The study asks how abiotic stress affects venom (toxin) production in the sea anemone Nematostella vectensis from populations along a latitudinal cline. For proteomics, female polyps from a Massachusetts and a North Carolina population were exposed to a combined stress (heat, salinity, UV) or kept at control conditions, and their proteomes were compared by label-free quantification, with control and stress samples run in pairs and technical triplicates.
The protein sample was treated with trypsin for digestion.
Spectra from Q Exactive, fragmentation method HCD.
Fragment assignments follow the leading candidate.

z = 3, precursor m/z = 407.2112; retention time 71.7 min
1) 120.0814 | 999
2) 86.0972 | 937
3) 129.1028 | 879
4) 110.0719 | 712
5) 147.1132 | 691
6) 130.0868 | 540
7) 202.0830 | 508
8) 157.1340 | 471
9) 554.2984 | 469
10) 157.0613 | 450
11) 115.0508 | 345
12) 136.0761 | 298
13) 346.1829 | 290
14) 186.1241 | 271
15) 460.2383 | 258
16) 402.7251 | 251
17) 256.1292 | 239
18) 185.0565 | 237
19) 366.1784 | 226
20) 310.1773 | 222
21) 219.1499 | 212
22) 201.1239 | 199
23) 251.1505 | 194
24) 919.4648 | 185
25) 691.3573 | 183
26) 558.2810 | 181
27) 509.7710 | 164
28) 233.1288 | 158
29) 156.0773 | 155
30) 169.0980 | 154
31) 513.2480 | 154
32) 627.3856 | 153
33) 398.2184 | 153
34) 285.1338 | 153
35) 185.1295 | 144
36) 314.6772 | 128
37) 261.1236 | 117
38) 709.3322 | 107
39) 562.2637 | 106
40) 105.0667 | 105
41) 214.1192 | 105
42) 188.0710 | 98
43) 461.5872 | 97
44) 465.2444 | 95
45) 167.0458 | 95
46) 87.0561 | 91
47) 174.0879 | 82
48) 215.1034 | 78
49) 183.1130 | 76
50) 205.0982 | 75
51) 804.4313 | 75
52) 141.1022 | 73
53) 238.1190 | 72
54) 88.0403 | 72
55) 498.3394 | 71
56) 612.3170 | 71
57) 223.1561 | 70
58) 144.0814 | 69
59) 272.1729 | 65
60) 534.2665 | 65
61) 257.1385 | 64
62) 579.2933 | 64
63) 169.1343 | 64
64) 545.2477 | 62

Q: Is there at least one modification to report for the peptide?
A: No reportable modification.

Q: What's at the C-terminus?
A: That is lysine (K).

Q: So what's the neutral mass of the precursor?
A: The m/z less the proton mass (1.00728), all multiplied by 3, is 1218.612 Da.

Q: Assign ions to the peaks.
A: 86.0972 -> immonium L/I, 87.0561 -> immonium N, 88.0403 -> immonium D, 110.0719 -> immonium H, 120.0814 -> immonium F, 129.1028 -> y1-H2O, 130.0868 -> y1-NH3, 136.0761 -> immonium Y, 147.1132 -> y1, 174.0879 -> a2, 185.0565 -> b2-NH3, 186.1241 -> int(NV-CO), 202.0830 -> b2, 214.1192 -> int(NV), 215.1034 -> int(VD), 223.1561 -> int(LH-CO), 233.1288 -> int(PY-CO), 251.1505 -> int(LH), 257.1385 -> int(HF-CO), 261.1236 -> int(PY), 285.1338 -> int(HF), 310.1773 -> y2, 346.1829 -> y5^2, 366.1784 -> int(DLH), 398.2184 -> int(LHF), 402.7251 -> y6^2, 460.2383 -> y7^2, 465.2444 -> int(VDLH), 509.7710 -> y8^2, 513.2480 -> int(DLHF), 545.2477 -> int(HFPY), 554.2984 -> y4, 558.2810 -> y9-NH3^2, 691.3573 -> y5, 919.4648 -> y7

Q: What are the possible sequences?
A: SNVDLHFPYK - almost certain, 99%